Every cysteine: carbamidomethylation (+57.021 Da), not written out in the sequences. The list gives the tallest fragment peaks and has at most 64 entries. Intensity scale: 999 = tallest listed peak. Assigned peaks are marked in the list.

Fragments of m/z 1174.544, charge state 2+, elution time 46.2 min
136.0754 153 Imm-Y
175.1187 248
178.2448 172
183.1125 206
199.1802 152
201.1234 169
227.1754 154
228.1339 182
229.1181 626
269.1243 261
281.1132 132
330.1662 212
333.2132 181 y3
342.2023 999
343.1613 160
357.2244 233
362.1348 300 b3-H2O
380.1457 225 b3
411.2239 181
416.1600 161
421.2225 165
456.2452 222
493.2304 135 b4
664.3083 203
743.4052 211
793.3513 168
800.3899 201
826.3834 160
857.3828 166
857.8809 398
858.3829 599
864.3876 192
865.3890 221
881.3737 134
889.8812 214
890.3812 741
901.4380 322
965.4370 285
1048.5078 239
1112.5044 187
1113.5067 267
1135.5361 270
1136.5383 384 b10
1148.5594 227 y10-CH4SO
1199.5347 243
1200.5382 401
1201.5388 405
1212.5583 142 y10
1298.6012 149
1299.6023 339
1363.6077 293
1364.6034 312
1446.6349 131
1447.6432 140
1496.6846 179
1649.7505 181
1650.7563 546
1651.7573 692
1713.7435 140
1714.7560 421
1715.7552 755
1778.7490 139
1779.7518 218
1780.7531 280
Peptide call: YSELLDMANVTM(ox)NEM(ox)QLSVK
Chance of being right: 90%
Modified residues: oxidation on M12 and oxidation on M15
Theoretical neutral mass: 2347.0746 Da
Share of listed intensity explained: 10%
Stretches of unproven order: Y1-E3, L5-V10, T11-L17, S18-K20
Further peaks fit a co-eluting peptide: IDLLNPGNM(ox)YSFTAEQDM(ox)VR (2+), giving y1 175.1187, b2 229.1181, b3 342.2023, y3 421.2225, y5 664.3083, y6 793.3513, y7 864.3876, y8 965.4370, y9 1112.5044, y10 1199.5347

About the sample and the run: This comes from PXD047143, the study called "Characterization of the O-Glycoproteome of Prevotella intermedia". The sample material stems from Prevotella intermedia ATCC 25611 = DSM 20706. Recorded for this sample: strain: ATCC 25611. Proteolytic enzyme: trypsin. The instrument in this experiment was Orbitrap Fusion Lumos.